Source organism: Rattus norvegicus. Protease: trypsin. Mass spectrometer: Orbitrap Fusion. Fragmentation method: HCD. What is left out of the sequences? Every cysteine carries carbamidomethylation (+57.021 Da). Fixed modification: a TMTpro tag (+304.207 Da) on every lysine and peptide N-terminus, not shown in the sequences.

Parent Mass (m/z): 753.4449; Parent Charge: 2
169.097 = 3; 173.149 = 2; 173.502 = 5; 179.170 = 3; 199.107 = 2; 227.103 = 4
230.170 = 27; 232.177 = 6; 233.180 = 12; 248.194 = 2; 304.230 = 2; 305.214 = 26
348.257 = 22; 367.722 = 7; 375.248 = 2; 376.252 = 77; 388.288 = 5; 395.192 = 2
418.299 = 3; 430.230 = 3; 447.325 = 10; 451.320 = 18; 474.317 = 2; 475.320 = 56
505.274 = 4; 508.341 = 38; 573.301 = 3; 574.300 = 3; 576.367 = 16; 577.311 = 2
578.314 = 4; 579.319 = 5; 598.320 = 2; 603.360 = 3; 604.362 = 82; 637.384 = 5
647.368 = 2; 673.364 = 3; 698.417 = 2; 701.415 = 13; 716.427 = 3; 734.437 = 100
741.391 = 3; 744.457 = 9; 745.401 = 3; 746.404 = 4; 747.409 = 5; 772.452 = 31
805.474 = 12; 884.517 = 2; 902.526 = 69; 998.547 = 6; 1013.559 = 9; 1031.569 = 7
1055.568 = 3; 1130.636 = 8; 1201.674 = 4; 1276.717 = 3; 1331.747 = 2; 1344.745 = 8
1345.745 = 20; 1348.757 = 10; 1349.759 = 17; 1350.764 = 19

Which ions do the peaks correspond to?
451.320 -> y1; 508.341 -> y2; 637.384 -> y3; 734.437 -> y4; 367.722 -> y4++; 805.474 -> y5; 902.526 -> y6; 1031.569 -> y7; 1130.636 -> y8; 376.252 -> b1; 475.320 -> b2; 604.362 -> b3; 701.415 -> b4; 772.452 -> b5; 998.547 -> b7; 1055.568 -> b8; 716.427 -> y4-H2O; 884.517 -> y6-H2O; 1013.559 -> y7-H2O; 348.257 -> a1; 447.325 -> a2; 576.367 -> a3; 744.457 -> a5; 169.097 -> int PA; 199.107 -> int EP-CO; 227.103 -> int EP; 395.192 -> int EPAP; 305.214 -> whole tag

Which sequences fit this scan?
1) AVEPAPEGK (almost certain)

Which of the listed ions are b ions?
b1, b2, b3, b4, b5, b7 and b8.

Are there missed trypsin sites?
No site was missed.

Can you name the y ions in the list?
y1, y2, y3, y4, y5, y6, y7 and y8.

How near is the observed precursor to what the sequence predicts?
The error is +0.4 ppm relative to the theoretical m/z of 753.4446.